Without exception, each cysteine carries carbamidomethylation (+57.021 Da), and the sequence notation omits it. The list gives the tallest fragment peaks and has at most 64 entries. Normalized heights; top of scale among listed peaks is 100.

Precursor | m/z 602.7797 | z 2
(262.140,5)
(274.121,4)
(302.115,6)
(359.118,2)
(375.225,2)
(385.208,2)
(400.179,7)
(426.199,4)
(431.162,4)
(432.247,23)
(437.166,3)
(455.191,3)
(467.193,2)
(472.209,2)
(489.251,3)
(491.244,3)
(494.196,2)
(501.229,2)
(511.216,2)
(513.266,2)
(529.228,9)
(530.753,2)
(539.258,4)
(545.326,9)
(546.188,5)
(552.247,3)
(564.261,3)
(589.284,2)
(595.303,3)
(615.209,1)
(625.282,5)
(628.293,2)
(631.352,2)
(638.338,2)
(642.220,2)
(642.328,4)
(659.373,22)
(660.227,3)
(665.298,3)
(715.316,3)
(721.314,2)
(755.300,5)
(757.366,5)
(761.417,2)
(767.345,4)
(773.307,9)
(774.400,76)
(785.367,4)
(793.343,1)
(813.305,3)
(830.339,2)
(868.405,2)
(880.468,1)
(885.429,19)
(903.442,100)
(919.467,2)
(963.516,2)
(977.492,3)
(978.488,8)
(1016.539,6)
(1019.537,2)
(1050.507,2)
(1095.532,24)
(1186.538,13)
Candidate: [+27.9949]-CLEDNLGIDK
Chance of being right: 90%
Alternatives: none close
Formula: C49H81N13O20S
Theoretical neutral mass: 1203.5442 Da
Explained intensity: 67%
Bonds covered: 8 of 9
Measured neutral mass: 1203.545 Da
Order taken from the database: D9-K10
Fragment matches:
- y(2), 262.140
- a(2), 274.121
- b(2), 302.115
- internal-EDN, 359.118
- y(3), 375.225
- b(3), 431.162
- y(4), 432.247
- y(5), 545.326
- b(4), 546.188
- b(5)-H2O, 642.220
- y(6), 659.373
- b(5), 660.227
- b(6)-H2O, 755.300
- y(7)-NH3, 757.366
- b(6), 773.307
- y(7), 774.400
- b(7)-NH3, 813.305
- b(7), 830.339
- y(8)-H2O, 885.429
- y(8), 903.442
- y(9), 1016.539

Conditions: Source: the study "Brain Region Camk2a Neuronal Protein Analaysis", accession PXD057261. Taxonomy: Mus musculus. Experimental condition: extract: BONCAT-labelled protein enrichment (DBCO beads). Proteins were subjected to digestion with trypsin. For these measurements the instrument was timsTOF Pro.